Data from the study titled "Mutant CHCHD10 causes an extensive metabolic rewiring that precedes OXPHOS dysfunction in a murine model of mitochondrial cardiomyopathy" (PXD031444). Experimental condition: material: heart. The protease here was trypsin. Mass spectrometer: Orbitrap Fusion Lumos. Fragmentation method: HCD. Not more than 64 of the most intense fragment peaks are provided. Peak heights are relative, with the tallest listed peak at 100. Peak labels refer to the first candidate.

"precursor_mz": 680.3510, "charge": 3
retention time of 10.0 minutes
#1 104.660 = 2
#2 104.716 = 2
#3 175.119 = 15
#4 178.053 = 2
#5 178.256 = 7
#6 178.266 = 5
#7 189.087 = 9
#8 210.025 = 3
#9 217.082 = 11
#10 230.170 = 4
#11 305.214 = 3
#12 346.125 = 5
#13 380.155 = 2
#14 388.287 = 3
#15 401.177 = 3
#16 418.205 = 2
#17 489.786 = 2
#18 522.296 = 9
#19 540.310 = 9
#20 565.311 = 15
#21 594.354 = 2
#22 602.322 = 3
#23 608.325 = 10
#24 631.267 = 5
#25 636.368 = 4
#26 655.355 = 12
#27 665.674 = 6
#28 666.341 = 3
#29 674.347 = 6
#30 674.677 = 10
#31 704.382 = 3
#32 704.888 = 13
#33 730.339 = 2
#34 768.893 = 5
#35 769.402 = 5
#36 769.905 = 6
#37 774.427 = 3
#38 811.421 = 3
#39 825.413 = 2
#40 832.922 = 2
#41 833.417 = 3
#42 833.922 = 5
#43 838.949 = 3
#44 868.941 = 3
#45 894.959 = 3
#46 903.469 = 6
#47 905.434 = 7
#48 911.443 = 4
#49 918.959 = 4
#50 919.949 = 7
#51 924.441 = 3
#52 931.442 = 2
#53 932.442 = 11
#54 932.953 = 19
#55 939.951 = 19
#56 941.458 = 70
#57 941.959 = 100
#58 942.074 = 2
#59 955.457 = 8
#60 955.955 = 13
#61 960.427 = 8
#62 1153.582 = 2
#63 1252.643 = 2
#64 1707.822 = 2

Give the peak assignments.
  175.119 y1+
  189.087 a2+
  217.082 b2+
  305.214 cleaved tag
  346.125 b3+
  401.177 y3-NH3+
  418.205 y3+
  489.786 y5++
  540.310 y6++
  565.311 y11+++
  608.325 y12+++
  631.267 b5+
  655.355 y8++
  674.347 precursor-H2O+++
  674.677 precursor-NH3+++
  704.888 y9++
  730.339 b6+
  774.427 y10-NH3++
  811.421 b11++
  838.949 y11-NH3++
  903.469 y12-NH3++
  960.427 b8+

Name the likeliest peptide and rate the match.
SEEERVTETQK(tmtpro)NER (prob. 0.99)